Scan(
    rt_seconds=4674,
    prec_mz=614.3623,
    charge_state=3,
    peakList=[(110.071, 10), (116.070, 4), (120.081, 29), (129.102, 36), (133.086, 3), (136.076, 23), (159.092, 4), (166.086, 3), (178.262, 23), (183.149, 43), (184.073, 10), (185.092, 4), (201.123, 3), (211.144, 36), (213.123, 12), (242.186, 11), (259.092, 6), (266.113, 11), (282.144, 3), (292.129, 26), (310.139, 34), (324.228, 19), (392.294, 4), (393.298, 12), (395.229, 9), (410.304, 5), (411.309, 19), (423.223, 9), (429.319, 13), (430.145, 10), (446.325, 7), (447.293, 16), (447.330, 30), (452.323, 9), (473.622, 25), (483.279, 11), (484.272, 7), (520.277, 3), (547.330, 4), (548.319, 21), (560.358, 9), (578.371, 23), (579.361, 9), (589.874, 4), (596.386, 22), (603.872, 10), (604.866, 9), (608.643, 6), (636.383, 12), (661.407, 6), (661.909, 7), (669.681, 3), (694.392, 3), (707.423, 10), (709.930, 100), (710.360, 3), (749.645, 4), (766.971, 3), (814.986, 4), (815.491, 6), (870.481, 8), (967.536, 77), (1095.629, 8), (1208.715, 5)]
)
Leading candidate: (-17.03)-QTPLPLIKPYAGPRLPP
Assignment confidence: 99%
Alternative assignments: none
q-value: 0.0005
Species: Homo sapiens
Neutral mass: 1840.065 Da
Order not fixed by the main ion series: Q1-P3, P13-L15
Ions assigned: 116.070 is y1; 136.076 is Imm-Y; 183.149 is int(PL-CO); 185.092 is a2; 211.144 is int(PL); 213.123 is y2; 242.186 is int(IK); 282.144 is a3; 292.129 is b3-H2O; 310.139 is b3; 324.228 is int(LPL); 395.229 is a4; 423.223 is b4; 452.323 is int(PLIK); 484.272 is y9^2+; 520.277 is b5; 548.319 is y10^2+; 579.361 is y5; 604.866 is y11^2+; 636.383 is y6; 661.407 is y12^2+; 661.909 is y12^2+ iso1; 707.423 is y7; 709.930 is y13^2+; 814.986 is b15^2+; 815.491 is b15^2+ iso1; 870.481 is y8; 967.536 is y9; 1095.629 is y10; 1208.715 is y11

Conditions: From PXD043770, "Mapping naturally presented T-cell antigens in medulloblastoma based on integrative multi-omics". This sample is of Homo sapiens origin. Conditions of this sample: material: brain tumor tissue; clinical group: medulloblastoma; extract: HLA class II immunoprecipitation (Tü39 and L243). Undigested sample; no protease applied. Setup: Orbitrap Fusion Lumos, HCD.